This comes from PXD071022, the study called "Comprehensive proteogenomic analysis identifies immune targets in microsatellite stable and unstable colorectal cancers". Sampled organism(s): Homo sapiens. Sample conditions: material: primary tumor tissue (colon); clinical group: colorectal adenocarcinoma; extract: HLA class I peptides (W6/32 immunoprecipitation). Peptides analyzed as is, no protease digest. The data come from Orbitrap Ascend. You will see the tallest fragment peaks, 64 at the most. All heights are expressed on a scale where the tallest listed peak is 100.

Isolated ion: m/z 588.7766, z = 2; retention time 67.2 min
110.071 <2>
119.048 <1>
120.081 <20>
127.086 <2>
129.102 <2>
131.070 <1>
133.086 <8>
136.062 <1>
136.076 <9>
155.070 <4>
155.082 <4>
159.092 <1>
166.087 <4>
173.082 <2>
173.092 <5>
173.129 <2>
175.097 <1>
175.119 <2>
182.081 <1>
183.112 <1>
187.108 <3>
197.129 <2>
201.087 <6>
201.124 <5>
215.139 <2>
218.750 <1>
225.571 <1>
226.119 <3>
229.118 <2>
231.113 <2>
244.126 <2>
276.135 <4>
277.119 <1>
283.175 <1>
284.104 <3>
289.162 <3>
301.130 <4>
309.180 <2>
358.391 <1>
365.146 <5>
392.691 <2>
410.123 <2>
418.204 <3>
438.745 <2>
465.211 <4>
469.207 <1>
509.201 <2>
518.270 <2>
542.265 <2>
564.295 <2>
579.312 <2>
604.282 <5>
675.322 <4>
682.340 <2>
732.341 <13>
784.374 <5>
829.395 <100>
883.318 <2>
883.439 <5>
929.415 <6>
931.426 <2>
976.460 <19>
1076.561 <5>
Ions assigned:
y(1) +R	175.119
y(2) +N	289.162
y(3) +E	418.204
y(4) +W	604.282
y(5) +A	675.322
y(6) +G	732.341
y(7) +P	829.395
y(8) +F	976.460
b(2) +EA	201.087
a(2)	173.092
internal-PG-CO	127.086
internal-PG	155.082
internal-PGA	226.119
immonium F	120.081
immonium W	159.092
Best hit: EAFPGAWENR
Reliability: 99%
Elemental formula: C53H73N15O16
Calculated monoisotopic mass: 1175.5360 Da
Precursor error: +2.3 ppm
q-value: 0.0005
From protein: Apolipoprotein B receptor (APOBR, Q0VD83)
Position in protein: 618-627
Precursor neutral mass: 1175.539 Da